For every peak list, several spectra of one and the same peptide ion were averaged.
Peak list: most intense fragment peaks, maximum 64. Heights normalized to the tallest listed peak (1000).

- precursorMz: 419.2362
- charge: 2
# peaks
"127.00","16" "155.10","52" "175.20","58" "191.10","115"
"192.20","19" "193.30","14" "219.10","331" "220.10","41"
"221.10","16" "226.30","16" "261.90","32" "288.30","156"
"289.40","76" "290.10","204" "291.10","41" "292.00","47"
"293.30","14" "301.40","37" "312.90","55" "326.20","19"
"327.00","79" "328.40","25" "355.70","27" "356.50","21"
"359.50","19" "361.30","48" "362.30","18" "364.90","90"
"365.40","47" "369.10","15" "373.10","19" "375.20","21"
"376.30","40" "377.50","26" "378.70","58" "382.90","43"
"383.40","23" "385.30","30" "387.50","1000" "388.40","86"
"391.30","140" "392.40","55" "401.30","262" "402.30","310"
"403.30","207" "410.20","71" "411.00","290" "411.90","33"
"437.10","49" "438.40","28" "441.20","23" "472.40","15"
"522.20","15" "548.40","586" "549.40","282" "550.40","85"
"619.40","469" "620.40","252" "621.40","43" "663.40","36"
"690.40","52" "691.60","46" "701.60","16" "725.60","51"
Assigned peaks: 175.20 (y1); 191.10 (a2); 219.10 (b2); 288.30 (y2); 290.10 (b3); 383.40 (y3-H2O); 401.30 (y3); 548.40 (y4); 549.40 (y4 isotope); 619.40 (y5); 620.40 (y5 isotope); 663.40 (b6); 690.40 (y6)
Likeliest peptide: M(ox)AAFILR (confident)
Calculated monoisotopic mass: 836.4578 Da; Share of listed intensity explained: 43%; Protein match: Beta-glucuronidase (Gusb, P06760); Order taken from the database: none

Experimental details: This sample is of Rattus norvegicus origin. Peptides were fragmented with CID. Fragment masses are of low resolution, good to about 0.5 m/z.